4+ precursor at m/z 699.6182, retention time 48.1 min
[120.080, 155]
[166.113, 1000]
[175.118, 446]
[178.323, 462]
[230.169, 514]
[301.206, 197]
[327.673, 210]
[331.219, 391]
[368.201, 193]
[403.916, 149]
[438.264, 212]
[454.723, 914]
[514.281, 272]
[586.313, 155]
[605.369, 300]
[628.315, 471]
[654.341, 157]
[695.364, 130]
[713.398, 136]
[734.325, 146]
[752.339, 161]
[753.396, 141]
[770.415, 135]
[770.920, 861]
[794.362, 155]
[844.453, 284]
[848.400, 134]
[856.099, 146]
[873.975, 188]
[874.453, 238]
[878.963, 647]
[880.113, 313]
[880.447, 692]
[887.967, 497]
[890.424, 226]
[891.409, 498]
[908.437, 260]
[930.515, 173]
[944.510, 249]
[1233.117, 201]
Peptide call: [TMT6plex]-AHESVVK[TMT6plex]SEDFSLPAYMDRR - almost certain, 99%
Calculated mass: 2794.4478 Da; Precursor error: -1.5 ppm; Matched intensity: 78%; Bonds covered: 10 of 19; Source protein: Cytochrome c oxidase subunit 4 isoform 1, mitochondrial (COX4I1, P13073); Position in protein: 23-42; Organism: Homo sapiens; Order not shown by the fragments: E3-S4, V5-K7, S8-D10, P14-D18
Labelled peaks:
175.12  y(1) +R
331.22  y(2) +R
166.11  y(2) 2+
908.44  y(7)
454.72  y(7) 2+
628.32  y(10) 2+ +FSL
301.21  b(1) +[TMT6plex]-A
438.26  b(2) +H
654.34  b(4) +ES
327.67  b(4) 2+
605.37  b(7) 2+ +VVK[TMT6plex]
403.92  b(7) 3+
770.92  b(10) 2+ +SED
514.28  b(10) 3+
844.45  b(11) 2+ +F
887.97  b(12) 2+ +S
944.51  b(13) 2+ +L
1233.12  b(18) 2+
874.45  b(19) 3+ +R
794.36  y(6)-NH3
890.42  y(7)-H2O
891.41  y(7)-NH3
368.20  b(5)-H2O 2+
878.96  b(12)-H2O 2+
695.36  prec-NH3 4+
734.33  int PAYMDR
120.08  immonium F
230.17  cleaved tag

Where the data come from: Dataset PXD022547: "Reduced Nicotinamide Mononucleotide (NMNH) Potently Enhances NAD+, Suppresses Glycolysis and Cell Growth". Sample: Homo sapiens. Sample conditions: material: cultured cells. Enzymatic digestion was performed using trypsin. Which instrument and fragmentation? Orbitrap Fusion Lumos and HCD.